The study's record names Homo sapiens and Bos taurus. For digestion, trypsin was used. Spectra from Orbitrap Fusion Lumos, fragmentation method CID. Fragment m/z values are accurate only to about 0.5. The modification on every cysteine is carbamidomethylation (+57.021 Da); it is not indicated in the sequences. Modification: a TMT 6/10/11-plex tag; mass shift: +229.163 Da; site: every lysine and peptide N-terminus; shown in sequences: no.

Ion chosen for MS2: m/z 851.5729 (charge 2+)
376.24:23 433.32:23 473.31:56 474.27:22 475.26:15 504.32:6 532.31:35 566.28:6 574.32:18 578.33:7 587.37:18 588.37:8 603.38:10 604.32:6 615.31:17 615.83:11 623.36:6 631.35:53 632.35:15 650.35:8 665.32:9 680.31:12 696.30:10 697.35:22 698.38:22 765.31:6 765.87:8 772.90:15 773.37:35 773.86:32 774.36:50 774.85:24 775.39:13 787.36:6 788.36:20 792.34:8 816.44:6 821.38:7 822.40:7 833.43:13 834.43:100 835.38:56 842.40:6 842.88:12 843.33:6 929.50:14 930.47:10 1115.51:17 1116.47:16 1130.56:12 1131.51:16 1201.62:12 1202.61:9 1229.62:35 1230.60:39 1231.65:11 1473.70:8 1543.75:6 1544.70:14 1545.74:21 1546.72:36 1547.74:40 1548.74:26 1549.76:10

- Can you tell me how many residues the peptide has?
  A total of 7 residues.

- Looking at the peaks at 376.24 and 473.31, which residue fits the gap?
  The match is proline (P): gap 97.07, residue mass 97.05.

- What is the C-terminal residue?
  K (lysine).

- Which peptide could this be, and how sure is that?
  KGEKVPK
ID confidence: 90%

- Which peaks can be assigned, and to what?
  y1	376.24
y2	473.31
y2 iso1	474.27
b1	587.37
b1 iso1	588.37
b3	773.37
prec-H2O^2	842.40
y4	929.50
y4 iso1	930.47
y6	1115.51
b4	1130.56
b5	1229.62